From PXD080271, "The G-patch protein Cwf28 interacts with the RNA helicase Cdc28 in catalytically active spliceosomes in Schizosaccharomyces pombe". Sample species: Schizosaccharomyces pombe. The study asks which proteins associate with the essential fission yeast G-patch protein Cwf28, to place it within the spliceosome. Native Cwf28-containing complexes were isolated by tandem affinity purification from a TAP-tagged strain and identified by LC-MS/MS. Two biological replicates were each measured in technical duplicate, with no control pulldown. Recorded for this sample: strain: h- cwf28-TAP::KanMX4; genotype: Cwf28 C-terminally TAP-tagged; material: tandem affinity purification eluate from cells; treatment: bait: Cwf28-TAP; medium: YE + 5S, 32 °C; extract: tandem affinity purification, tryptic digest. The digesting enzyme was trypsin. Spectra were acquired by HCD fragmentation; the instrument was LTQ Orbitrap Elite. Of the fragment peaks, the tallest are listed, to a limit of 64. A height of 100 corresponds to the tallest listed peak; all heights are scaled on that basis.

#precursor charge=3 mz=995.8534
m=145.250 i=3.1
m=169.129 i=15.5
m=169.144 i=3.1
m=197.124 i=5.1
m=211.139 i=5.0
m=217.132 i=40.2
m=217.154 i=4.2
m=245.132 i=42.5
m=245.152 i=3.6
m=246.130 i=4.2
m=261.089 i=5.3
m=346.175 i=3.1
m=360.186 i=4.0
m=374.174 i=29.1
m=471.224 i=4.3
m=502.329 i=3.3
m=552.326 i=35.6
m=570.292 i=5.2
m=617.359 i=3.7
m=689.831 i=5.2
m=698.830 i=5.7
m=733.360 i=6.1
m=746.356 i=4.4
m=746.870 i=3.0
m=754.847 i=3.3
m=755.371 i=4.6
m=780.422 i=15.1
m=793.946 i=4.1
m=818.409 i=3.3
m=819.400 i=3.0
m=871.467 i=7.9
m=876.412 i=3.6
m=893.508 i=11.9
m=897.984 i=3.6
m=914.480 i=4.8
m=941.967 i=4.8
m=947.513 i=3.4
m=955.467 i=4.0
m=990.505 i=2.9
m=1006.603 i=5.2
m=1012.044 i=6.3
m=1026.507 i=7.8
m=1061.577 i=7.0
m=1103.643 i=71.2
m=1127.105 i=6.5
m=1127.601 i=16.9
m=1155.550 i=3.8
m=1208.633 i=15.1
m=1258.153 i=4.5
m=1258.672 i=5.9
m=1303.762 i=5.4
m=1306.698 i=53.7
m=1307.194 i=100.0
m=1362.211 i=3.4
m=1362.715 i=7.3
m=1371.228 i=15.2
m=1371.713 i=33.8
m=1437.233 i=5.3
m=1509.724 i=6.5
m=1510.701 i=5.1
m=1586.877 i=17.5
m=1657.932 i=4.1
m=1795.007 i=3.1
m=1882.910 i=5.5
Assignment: LMEPVYMVEVHAPADSLPIIYDLLTR
Reliability: high
Mods: none
Molecular formula: C137H217N31O39S2
Calculated monoisotopic mass: 2984.5391 Da
Mass error: -0.3 ppm
Intensity explained: 74%
Source protein: Pre-mRNA-splicing factor cwf10 (cwf10, O94316)
Position in protein: 841-866
Neutral mass: 2984.538 Da
Fragment ions: [(502.329, "y4"), (617.359, "y5"), (780.422, "y6"), (893.508, "y7"), (1006.603, "y8"), (1103.643, "y9"), (552.326, "y9(2+)"), (1303.762, "y11"), (1586.877, "y14"), (793.946, "y14(2+)"), (1657.932, "y15"), (1795.007, "y16"), (897.984, "y16(2+)"), (947.513, "y17(2+)"), (1012.044, "y18(2+)"), (1061.577, "y19(2+)"), (1127.105, "y20(2+)"), (1208.633, "y21(2+)"), (1258.153, "y22(2+)"), (1306.698, "y23(2+)"), (871.467, "y23(3+)"), (1371.228, "y24(2+)"), (914.480, "y24(3+)"), (245.132, "b2"), (374.174, "b3"), (471.224, "b4"), (570.292, "b5"), (733.360, "b6"), (1882.910, "b17"), (941.967, "b17(2+)"), (1362.211, "y24-H2O(2+)"), (1362.715, "y24-NH3(2+)"), (876.412, "b16-H2O(2+)"), (346.175, "a3"), (261.089, "internal ME"), (1127.601, "y20(2+)+i"), (1307.194, "y23(2+)+i")]